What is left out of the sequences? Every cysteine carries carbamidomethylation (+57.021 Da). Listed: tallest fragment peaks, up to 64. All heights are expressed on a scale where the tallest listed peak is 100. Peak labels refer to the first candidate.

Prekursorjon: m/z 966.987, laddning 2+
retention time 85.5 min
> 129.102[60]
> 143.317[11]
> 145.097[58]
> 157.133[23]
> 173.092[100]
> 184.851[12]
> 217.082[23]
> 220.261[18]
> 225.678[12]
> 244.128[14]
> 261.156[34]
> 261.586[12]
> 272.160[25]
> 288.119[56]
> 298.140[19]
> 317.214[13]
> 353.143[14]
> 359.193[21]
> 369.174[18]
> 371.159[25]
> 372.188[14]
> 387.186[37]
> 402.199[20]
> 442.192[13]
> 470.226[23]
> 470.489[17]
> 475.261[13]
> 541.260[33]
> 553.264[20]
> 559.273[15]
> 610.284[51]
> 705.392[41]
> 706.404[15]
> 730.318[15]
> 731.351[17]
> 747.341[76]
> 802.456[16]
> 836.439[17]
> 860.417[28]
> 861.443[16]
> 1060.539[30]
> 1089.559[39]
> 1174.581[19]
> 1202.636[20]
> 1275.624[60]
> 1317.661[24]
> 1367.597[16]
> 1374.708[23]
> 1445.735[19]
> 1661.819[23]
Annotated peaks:
m/z 261.156: y(2) +NK
m/z 553.264: y(4) +YE
m/z 610.284: y(5) +G
m/z 747.341: y(6) +H
m/z 860.417: y(7) +I
m/z 1060.539: y(9) +SI
m/z 1174.581: y(10) +N
m/z 1275.624: y(11) +T
m/z 1374.708: y(12) +V
m/z 1445.735: y(13) +A
m/z 1661.819: y(15) +SE
m/z 173.092: b(2) +TA
m/z 272.160: b(3) +V
m/z 359.193: b(4) +S
m/z 559.273: b(6) +EA
m/z 129.102: y(1)-H2O
m/z 244.128: y(2)-NH3
m/z 372.188: y(3)-H2O
m/z 730.318: y(6)-NH3
m/z 470.226: b(5)-H2O
m/z 541.260: b(6)-H2O
m/z 145.097: a(2)
m/z 217.082: SE internal
m/z 288.119: SEA internal
m/z 387.186: AVSE internal
m/z 402.199: VTNS internal
Interpretation: TAVSEAVTNSIIHGYENK
Reliability: 99%
Also possible: n/a
Explained intensity: 67%
Cleavages seen: 13 of 17

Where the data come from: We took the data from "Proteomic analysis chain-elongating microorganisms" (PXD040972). Conditions of this sample: organism: Clostridium kluyveri-dominated enrichment culture; material: cell pellet; medium: mineral medium. enzyme=trypsin. For these measurements the instrument was Q Exactive and fragmentation was done by HCD.